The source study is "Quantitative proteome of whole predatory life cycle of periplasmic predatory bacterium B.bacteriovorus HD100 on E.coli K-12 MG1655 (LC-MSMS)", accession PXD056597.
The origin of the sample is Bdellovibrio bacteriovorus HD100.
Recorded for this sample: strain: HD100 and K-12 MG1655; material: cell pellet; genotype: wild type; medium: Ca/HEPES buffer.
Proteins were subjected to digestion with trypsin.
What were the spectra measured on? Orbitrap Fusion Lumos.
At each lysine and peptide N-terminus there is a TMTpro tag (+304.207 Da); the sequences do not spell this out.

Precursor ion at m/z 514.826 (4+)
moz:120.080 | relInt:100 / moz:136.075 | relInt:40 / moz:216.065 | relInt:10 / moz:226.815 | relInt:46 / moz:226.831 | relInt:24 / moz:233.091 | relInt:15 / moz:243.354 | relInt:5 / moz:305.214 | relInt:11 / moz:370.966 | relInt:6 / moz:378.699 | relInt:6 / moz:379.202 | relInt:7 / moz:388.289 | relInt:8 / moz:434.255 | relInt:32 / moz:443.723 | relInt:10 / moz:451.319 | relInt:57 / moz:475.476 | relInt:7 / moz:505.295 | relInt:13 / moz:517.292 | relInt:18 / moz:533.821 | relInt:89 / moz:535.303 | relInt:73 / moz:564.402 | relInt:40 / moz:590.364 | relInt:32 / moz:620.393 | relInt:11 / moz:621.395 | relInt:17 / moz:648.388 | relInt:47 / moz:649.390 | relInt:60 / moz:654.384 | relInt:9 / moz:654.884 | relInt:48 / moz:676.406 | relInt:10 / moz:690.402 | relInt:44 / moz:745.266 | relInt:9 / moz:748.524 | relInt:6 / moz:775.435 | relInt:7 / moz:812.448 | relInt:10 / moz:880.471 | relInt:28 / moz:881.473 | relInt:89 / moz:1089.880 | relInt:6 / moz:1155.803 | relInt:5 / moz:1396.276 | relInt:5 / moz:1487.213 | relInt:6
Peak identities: y1 (451.319) | y2 (564.402) | y4 (748.524) | b1 (434.255) | b2 (505.295) | b4++ (533.821) | b5++ (590.364) | b6++ (654.884) | b7++ (690.402) | whole tag (305.214)
Possible sequences:
- EAEKIEAILK, probability 99%
PTMs: only the fixed ones
Calculated mass: 2055.2761 Da
Cleavages seen: 8 of 9
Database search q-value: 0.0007
Protein match: Acriflavin resistance protein (B9G79_12980, A0A1Z3NAF2)
Location: 589-598
Observed mass: 2055.275 Da
Order not fixed by the main ion series: E3-K4